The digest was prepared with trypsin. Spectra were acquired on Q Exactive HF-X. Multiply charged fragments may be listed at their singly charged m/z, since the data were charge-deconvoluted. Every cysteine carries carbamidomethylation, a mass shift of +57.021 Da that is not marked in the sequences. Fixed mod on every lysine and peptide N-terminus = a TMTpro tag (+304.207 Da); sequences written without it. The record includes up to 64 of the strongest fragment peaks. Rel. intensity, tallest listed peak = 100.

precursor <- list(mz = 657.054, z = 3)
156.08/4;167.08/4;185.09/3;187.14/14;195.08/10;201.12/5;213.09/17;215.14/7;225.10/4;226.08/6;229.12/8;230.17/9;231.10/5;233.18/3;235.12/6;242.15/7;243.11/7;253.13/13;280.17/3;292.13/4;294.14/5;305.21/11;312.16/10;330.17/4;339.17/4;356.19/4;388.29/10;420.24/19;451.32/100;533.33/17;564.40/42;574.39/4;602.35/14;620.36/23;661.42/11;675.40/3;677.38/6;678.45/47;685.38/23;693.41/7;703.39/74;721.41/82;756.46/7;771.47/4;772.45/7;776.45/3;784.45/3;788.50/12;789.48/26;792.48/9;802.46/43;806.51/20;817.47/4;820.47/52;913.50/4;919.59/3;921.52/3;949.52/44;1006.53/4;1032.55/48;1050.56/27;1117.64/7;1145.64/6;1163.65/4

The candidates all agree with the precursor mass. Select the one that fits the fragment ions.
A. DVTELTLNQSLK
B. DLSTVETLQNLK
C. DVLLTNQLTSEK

B
Matching b and y ions: 5 for A, 14 for B and 2 for C.

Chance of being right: 0.99
Ions assigned:
ion	m/z
y1+	451.32
y2+	564.40
y3+	678.45
y4+	806.51
y5+	919.59
y9++	675.40
b1+	420.24
b2+	533.33
b3+	620.36
b4+	721.41
b5+	820.47
b6+	949.52
b7+	1050.56
b8+	1163.65
y3-NH3+	661.42
y4-H2O+	788.50
y4-NH3+	789.48
b3-H2O+	602.35
b4-H2O+	703.39
b5-H2O+	802.46
b7-H2O+	1032.55
b8-H2O+	1145.64
a4+	693.41
a5+	792.48
a6+	921.52
TL-CO internal	187.14
LS internal	201.12
ET-H2O internal	213.09
TL internal	215.14
VE internal	229.12
ET internal	231.10
LQ internal	242.15
QN internal	243.11
TVE-H2O internal	312.16
TVE internal	330.17
LQN internal	356.19
cleaved tag	305.21